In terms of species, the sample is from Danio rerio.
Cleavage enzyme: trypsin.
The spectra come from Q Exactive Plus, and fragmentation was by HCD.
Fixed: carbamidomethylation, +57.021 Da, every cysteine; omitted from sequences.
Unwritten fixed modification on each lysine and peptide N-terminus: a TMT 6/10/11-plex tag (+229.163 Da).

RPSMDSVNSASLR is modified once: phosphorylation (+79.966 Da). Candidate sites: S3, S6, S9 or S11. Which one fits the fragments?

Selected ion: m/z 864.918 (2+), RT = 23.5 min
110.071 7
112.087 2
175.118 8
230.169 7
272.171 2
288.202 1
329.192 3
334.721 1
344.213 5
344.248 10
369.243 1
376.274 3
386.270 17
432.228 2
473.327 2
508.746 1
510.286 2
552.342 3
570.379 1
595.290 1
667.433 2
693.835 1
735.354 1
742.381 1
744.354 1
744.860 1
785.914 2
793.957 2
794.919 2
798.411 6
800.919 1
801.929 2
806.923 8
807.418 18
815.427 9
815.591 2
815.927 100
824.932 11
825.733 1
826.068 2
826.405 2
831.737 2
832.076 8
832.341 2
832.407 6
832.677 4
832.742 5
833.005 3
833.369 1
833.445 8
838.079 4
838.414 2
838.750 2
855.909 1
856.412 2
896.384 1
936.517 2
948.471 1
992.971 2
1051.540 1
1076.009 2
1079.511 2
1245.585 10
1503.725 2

y8 at 833.445, y9 at 948.471 and y10 at 1079.511 will fit S3 but will not fit S6. Placement on S3 fits y8 at 833.445, y9 at 948.471 and y10 at 1079.511; placement on S9 does not. Localization to S3 is in line with y8 at 833.445, y9 at 948.471 and y10 at 1079.511; localization to S11 is not. The site is S3: RPS[+79.9663]MDSVNSASLR.

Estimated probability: 0.99
Annotation:
parent-H3PO4(2+): 815.927
b1: 386.270
y12-H3PO4: 1245.585
y8-H2O: 815.427
y8: 833.445
y1: 175.118
whole tag: 230.169
b5-H3PO4: 798.411
b3-H3PO4: 552.342
y10: 1079.511
parent-H2O(2+) isotope: 856.412
immonium R-NH3: 112.087
parent-H2O(2+): 855.909
y2: 288.202
y9: 948.471
b5: 896.384